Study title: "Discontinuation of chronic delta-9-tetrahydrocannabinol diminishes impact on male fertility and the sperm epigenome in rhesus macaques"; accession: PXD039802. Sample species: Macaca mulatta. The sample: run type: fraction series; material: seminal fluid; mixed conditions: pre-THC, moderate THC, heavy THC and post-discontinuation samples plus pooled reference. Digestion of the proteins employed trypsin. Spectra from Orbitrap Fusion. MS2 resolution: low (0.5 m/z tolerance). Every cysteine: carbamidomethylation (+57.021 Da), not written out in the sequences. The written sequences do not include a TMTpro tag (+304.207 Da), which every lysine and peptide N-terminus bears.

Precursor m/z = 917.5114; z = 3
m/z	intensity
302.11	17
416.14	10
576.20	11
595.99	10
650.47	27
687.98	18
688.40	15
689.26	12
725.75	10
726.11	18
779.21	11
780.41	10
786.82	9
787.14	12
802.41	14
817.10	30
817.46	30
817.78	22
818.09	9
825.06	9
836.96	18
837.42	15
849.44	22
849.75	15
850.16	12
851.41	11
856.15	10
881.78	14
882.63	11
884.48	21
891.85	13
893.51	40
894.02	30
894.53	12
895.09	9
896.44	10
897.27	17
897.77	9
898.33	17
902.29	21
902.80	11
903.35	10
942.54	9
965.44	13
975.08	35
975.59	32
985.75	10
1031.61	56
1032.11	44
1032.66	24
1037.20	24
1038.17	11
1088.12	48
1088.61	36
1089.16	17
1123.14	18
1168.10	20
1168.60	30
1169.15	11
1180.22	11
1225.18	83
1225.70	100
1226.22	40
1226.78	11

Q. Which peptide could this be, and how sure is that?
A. HILKSEENILYLLCNPW (99%)

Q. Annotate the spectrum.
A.
302.11,y(2)
416.14,y(3)
576.20,y(4)
802.41,y(6)
965.44,y(7)
836.96,b(9)(2+)
893.51,b(10)(2+)
975.08,b(11)(2+)
1031.61,b(12)(2+)
1088.12,b(13)(2+)
1168.10,b(14)(2+)
1225.18,b(15)(2+)
650.47,b(3)-H2O or b(11)(3+)

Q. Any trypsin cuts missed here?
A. It contains 1, located after K4.

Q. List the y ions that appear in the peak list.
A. y2, y3, y4, y6 and y7.

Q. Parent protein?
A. Protein-glutamine gamma-glutamyltransferase 4 (TGM4, A0A5F8AHV0), residues 125 to 141.